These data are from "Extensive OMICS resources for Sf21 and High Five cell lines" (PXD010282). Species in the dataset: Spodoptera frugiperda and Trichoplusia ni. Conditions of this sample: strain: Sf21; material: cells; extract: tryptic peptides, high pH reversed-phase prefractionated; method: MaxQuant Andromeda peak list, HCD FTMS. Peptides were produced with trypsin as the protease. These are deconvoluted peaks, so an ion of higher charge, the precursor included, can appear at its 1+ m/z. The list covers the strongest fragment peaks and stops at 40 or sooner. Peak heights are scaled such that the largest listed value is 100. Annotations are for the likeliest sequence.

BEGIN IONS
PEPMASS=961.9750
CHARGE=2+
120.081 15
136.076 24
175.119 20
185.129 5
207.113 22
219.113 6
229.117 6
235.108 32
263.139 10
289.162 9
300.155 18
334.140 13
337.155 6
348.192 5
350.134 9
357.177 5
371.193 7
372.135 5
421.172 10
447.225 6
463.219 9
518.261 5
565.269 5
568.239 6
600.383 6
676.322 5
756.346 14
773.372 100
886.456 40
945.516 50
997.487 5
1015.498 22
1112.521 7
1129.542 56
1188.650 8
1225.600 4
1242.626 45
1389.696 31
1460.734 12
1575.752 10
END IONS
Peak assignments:
| m/z | ion |
|---|---|
| 175.119 | y1 +R |
| 289.162 | y2 +N |
| 676.322 | y5 +NC[+57.0215]I |
| 773.372 | y6 +P |
| 886.456 | y7 +L |
| 1015.498 | y8 +E |
| 1129.542 | y9 +N |
| 565.269 | y9^2+ |
| 1242.626 | y10 +L |
| 1389.696 | y11 +F |
| 1460.734 | y12 +A |
| 1575.752 | y13 +D |
| 235.108 | b2 +YA |
| 348.192 | b3 +L |
| 463.219 | b4 +D |
| 756.346 | y6-NH3 |
| 997.487 | y8-H2O |
| 1112.521 | y9-NH3 |
| 1225.600 | y10-NH3 |
| 207.113 | a2 |
| 185.129 | AL internal |
| 219.113 | AF internal |
| 229.117 | LD internal |
| 300.155 | ALD internal |
| 334.140 | DAF internal |
| 357.177 | LNE internal |
| 371.193 | ALDA internal |
| 372.135 | PNC[+57.0215] internal |
| 447.225 | LDAF internal |
| 120.081 | imm. F |
| 136.076 | imm. Y |
Plausible peptides:
  YALDAFLNELPNC[+57.0215]INR 0.99
Formula: C85H131N23O26S
Precursor mass error: -0.1 ppm
Share of listed intensity explained: 84%
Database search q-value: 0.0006
Observed mass: 1921.935 Da
Residues whose order the peaks leave open: Y1-A2, N12-I14